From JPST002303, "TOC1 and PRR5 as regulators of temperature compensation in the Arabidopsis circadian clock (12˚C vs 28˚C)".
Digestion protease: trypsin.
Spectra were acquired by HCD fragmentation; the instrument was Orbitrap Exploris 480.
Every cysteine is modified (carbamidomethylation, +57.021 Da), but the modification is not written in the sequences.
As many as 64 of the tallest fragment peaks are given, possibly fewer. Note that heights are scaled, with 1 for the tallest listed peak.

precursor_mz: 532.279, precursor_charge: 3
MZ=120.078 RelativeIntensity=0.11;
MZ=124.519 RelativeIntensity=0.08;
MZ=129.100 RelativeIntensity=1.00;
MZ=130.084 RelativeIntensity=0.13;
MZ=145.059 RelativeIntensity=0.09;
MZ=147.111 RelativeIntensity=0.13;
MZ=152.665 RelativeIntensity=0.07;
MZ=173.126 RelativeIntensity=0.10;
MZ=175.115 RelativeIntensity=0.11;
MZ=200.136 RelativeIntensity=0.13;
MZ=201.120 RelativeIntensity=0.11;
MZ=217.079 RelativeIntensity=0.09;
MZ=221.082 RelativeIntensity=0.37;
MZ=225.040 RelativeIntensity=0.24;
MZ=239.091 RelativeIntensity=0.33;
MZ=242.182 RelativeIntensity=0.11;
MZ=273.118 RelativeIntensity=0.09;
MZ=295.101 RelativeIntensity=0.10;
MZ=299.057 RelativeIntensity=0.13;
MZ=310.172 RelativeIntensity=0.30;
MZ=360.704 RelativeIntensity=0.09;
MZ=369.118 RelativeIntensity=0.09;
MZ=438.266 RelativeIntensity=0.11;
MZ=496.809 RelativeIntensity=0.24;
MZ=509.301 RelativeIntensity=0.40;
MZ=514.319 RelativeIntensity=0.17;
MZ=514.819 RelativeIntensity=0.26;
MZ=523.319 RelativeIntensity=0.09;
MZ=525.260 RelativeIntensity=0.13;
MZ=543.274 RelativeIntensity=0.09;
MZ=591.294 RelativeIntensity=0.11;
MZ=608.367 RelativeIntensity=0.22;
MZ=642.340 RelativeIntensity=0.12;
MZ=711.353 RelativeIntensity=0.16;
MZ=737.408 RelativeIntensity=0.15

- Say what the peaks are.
  147.111 (y1), 310.172 (y2), 438.266 (y3), 509.301 (y4), 608.367 (y5), 737.408 (y6), 591.294 (y10 2+), 543.274 (b5), 642.340 (b6), 129.100 (y1-H2O), 130.084 (y1-NH3), 525.260 (b5-H2O), 711.353 (b7-H2O), 145.059 (a2)

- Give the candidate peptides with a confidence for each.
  {"GDLKEVSEEVAKYK": "90%"}

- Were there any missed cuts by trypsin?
  2 (after K4 and K12).

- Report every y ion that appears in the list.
  y1, y2, y3, y4, y5, y6 and y10.

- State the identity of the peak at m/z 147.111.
  The annotation at m/z 147.111 is y1, which stands for the last residue (K), charge 1+.

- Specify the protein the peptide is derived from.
  Large ribosomal subunit protein uL10z (RPP0A, O04204), residues 96 to 109 (other genes whose proteins hold it: 6).